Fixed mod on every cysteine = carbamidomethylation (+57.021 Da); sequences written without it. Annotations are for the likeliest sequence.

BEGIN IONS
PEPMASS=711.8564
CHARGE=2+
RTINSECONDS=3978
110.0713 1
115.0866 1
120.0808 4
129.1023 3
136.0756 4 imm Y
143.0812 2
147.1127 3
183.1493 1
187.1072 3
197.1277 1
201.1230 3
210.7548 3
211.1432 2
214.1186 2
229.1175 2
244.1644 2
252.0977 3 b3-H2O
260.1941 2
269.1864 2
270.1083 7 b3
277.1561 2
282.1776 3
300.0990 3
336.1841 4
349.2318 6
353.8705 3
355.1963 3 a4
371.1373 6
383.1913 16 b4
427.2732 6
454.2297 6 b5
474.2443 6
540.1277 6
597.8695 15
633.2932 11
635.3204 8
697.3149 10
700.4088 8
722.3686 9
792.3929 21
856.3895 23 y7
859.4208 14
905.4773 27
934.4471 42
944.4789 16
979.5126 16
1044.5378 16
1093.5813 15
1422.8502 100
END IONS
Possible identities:
1. [Formyl]-GSPLALAQAYM[Oxidation]TR (confidence 0.35)
Neutral mass: 1421.698 Da

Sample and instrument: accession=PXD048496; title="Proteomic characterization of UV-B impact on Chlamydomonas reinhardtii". The biological source of the sample is Chlamydomonas reinhardtii. Protein cleavage by trypsin. The spectra were recorded on Q Exactive HF.